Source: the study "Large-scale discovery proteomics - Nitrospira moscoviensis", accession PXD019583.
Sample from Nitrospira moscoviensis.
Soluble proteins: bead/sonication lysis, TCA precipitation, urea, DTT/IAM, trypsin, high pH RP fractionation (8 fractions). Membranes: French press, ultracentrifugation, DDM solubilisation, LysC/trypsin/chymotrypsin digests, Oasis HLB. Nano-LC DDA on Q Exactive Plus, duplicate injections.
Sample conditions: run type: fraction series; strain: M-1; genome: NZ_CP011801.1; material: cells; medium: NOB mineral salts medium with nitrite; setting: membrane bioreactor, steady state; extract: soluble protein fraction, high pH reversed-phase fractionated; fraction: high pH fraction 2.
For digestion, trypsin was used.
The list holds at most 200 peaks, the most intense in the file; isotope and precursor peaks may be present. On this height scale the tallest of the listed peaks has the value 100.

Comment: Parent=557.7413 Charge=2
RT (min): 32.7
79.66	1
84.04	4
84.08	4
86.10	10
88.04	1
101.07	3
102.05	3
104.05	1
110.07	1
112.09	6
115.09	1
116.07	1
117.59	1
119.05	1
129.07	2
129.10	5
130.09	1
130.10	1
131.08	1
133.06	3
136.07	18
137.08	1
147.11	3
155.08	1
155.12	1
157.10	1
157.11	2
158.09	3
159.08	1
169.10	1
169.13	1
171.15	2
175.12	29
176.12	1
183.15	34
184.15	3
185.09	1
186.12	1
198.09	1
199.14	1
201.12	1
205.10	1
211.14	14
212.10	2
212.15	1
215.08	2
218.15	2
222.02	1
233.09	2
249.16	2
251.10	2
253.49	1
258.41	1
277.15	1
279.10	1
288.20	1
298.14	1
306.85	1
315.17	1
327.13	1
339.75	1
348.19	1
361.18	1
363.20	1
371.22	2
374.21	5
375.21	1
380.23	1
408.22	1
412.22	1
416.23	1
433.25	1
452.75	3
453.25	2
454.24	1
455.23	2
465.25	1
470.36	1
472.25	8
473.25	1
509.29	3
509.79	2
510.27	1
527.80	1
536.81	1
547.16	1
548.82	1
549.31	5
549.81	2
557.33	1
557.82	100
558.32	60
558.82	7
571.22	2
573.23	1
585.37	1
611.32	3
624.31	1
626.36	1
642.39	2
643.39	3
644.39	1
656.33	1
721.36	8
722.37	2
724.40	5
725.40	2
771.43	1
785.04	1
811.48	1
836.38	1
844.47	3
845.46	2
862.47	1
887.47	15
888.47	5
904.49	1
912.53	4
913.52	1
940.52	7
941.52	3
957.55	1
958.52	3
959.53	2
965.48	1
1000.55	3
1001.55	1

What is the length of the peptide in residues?
The peptide has 9 residues.

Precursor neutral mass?
The expression (m/z − 1.00728) × 2 evaluates to 1113.468 Da.

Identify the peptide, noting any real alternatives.
YDDPNFSTR (near certain)

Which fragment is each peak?
175.12 is y1; 363.20 is y3; 510.27 is y4; 624.31 is y5; 721.36 is y6; 361.18 is y6++; 836.38 is y7; 279.10 is b2; 157.11 is y1-H2O; 158.09 is y1-NH3; 251.10 is a2; 327.13 is int. DPN; 88.04 is imm D; 112.09 is imm R-NH3; 136.07 is imm Y; 137.08 is imm Y 13C; 176.12 is y1 13C; 722.37 is y6 13C